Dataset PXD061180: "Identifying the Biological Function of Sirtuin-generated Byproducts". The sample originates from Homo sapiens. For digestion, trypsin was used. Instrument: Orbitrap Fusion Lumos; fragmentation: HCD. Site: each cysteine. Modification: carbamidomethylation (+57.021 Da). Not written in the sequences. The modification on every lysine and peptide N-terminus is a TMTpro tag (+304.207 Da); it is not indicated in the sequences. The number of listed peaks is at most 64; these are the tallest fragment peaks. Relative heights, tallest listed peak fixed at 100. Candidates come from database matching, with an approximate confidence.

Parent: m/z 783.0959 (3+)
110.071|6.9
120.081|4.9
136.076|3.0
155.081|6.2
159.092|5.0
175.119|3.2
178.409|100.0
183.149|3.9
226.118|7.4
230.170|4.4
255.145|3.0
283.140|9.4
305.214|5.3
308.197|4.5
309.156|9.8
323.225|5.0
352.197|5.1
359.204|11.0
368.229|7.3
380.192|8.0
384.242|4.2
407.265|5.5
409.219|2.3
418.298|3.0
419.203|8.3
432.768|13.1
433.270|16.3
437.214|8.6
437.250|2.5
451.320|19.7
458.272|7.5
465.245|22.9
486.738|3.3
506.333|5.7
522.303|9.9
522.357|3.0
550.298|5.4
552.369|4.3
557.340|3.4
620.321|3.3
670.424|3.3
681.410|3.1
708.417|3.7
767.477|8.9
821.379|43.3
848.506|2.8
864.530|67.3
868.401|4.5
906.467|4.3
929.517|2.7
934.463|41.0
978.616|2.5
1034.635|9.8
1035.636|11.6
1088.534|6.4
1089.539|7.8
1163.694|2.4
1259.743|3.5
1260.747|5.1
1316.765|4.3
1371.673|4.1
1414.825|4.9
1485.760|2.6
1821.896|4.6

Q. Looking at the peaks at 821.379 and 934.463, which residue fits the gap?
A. The spacing comes out at 113.084. That corresponds to leucine or isoleucine (L/I), residue mass 113.084.

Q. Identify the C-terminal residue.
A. It is arginine (R).

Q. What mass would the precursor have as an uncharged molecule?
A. By the relation M = (m/z − 1.00728) × 3, M is 2346.266 Da.

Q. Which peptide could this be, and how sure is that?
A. CPSGDLPGPGAGIPPLVVPSR, probability 0.99

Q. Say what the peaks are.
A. y8 at 864.530; b5 at 821.379; b6 at 934.463; b1 at 465.245; y8^2+ at 432.768; y10 isotope at 1035.636; y3 at 359.204; y10 at 1034.635; int. PGPG at 309.156; int. GPGA at 283.140; y7 at 767.477; int. PGPGAG at 437.214; int. PGPGA at 380.192; b8 isotope at 1089.539; y4 at 458.272; int. PGA at 226.118; b8 at 1088.534; int. PG at 155.081; int. PPLVV at 506.333; int. PPLV at 407.265; cleaved tag at 305.214; y13 isotope at 1260.747; int. IPP at 308.197; a6 at 906.467; y14 at 1316.765; y7^2+ at 384.242; y13 at 1259.743; y5 at 557.340; y6 at 670.424; y1 at 175.119; a1 at 437.250